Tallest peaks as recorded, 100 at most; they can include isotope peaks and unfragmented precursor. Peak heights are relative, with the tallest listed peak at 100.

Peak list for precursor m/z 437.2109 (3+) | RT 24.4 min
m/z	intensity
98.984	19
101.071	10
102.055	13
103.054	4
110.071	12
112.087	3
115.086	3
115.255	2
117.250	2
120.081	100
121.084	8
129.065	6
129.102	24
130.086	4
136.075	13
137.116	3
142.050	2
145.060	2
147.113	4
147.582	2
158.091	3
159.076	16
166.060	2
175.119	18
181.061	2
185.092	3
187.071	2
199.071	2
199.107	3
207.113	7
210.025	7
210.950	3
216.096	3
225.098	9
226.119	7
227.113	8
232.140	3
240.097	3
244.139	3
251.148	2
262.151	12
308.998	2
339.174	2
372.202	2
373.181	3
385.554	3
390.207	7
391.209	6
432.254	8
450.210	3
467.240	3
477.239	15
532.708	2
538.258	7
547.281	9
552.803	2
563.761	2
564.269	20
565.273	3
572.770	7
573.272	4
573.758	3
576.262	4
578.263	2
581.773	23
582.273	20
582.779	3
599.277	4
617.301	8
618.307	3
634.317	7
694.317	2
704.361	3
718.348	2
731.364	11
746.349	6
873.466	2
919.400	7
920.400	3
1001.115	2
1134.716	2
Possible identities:
  FSRPEESSQSR (firm, 99%)
Modified residues: none
Formula: C53H84N18O21
Mass error: +3.8 ppm
Share of listed intensity explained: 56%
Bonds covered: 9 of 10
Measured neutral mass: 1308.611 Da
Residues the ladder does not order: P4-E5
Labelled peaks:
175.119	y1
262.151	y2
390.207	y3
477.239	y4
564.269	y5
919.400	y8
538.258	y9^2
581.773	y10^2
617.301	b5
746.349	b6
158.091	y1-NH3
244.139	y2-H2O
372.202	y3-H2O
373.181	y3-NH3
572.770	y10-H2O^2
207.113	a2
718.348	a6
216.096	int. SQ
101.071	immonium Q
102.055	immonium E
112.087	immonium R-NH3
120.081	immonium F
121.084	immonium F iso1
565.273	y5 iso1
573.272	y10-H2O^2 iso1
582.273	y10^2 iso1
582.779	y10^2 iso2
618.307	b5 iso1
920.400	y8 iso1

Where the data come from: Sample from Homo sapiens. The study measures proteins newly made in response to brain-derived neurotrophic factor by combining azidohomoalanine labelling and click-chemistry enrichment (BONCAT) with SILAC (BONLAC). These runs are HEK cell experiments, analysed as BONCAT-enriched and whole-lysate samples in forward and reverse (label swap) SILAC setups, each fractionated by HILIC. Sample details: material: cultured cells; fraction: HILIC fraction 14. The enzyme used for digestion was trypsin. Frag. method: HCD.